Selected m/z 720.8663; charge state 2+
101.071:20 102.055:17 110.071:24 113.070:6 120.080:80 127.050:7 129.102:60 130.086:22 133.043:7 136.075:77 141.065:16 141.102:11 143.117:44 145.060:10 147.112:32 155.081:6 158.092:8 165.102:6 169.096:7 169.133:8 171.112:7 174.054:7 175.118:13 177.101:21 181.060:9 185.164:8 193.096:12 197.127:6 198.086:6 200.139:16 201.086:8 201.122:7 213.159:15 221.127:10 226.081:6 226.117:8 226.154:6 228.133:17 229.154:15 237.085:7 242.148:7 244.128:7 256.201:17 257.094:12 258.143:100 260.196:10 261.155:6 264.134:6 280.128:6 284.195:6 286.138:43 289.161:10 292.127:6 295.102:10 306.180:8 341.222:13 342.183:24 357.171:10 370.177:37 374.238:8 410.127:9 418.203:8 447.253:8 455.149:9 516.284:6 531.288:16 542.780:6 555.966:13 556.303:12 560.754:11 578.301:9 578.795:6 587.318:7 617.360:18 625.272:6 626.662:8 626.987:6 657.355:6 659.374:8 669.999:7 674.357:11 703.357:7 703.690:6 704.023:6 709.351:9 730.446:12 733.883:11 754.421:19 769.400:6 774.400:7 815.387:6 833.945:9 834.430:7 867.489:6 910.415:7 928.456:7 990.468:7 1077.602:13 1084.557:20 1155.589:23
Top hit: [Carbamidomethyl]-DLAGC[Carbamidomethyl]IHGLSNVK (0.60); or D[Carbamidomethyl]LAGC[Carbamidomethyl]IHGLSNVK (0.05)
Precursor neutral mass: 1439.718 Da
Interpreted peaks, assuming the first:
m/z 110.071: H immonium
m/z 129.102: y1-H2O
m/z 130.086: y1-NH3
m/z 133.043: C(cam) immonium
m/z 145.060: a1
m/z 147.112: y1
m/z 229.154: y2-NH3
m/z 242.148: internal LAG
m/z 258.143: a2
m/z 286.138: b2
m/z 357.171: b3
m/z 447.253: y4
m/z 542.780: y10^2
m/z 578.301: y11^2
m/z 617.360: y6
m/z 754.421: y7
m/z 867.489: y8
m/z 1084.557: y10
m/z 1155.589: y11

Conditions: Sample details: material: liver. Proteolysis was carried out with trypsin. Ions fragmented via HCD.